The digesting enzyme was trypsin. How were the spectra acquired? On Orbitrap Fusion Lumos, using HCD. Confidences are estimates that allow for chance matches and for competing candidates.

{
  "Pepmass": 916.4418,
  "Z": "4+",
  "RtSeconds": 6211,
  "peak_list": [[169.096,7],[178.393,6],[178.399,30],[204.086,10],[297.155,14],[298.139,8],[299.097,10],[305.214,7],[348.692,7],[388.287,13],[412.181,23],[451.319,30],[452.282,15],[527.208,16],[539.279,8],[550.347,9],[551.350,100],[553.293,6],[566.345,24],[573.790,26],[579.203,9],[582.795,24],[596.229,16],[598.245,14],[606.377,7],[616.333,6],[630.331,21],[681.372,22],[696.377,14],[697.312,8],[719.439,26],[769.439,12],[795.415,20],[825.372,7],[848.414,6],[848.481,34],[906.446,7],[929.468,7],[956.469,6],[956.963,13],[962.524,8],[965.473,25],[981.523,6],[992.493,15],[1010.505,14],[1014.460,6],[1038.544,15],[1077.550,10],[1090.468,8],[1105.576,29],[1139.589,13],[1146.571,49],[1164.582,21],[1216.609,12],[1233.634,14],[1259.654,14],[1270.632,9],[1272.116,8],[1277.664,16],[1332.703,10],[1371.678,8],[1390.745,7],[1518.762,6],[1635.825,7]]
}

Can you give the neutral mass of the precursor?
A neutral mass of 3661.738 Da follows from (m/z − 1.00728) × 4.

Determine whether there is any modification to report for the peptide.
Yep: a TMTpro tag on the N-terminus, phosphorylation on S22 and a TMTpro tag on K27.

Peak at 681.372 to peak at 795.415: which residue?
It works out to 114.043, which fits asparagine (N) (residue mass 114.043).

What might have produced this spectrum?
{"[TMTpro]-FVPAENDSILMNPAQDGEVQLS[Phospho]QNDDK[TMTpro]": 0.99}

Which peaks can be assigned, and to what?
169.096: internal-PA, 297.155: internal-PAQ, 298.139: internal-PAE, 305.214: tag ion, 412.181: internal-PAEN, 451.319: y(1), 452.282: b(1), 527.208: internal-PAEND, 551.350: b(2), 553.293: y(7)-H3PO4²⁺, 566.345: y(2), 598.245: internal-PAQDGE, 681.372: y(3), 719.439: b(4), 795.415: y(4), 848.481: b(5), 906.446: y(5)-NH3, 962.524: b(6), 965.473: y(15)-H3PO4²⁺, 992.493: y(6)-H3PO4, 1014.460: y(15)²⁺, 1077.550: b(7), 1090.468: y(6), 1105.576: y(7)-H3PO4, 1146.571: b(8)-H2O, 1164.582: b(8), 1233.634: y(8)-H3PO4, 1259.654: b(9)-H2O, 1277.664: b(9), 1332.703: y(9)-H3PO4, 1390.745: b(10), 1518.762: y(11)-H3PO4, 1635.825: b(12)

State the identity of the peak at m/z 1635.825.
The peak at m/z 1635.825 is the ion b(12), which here means the first 12 residues (FVPAENDSILMN), charge 1+.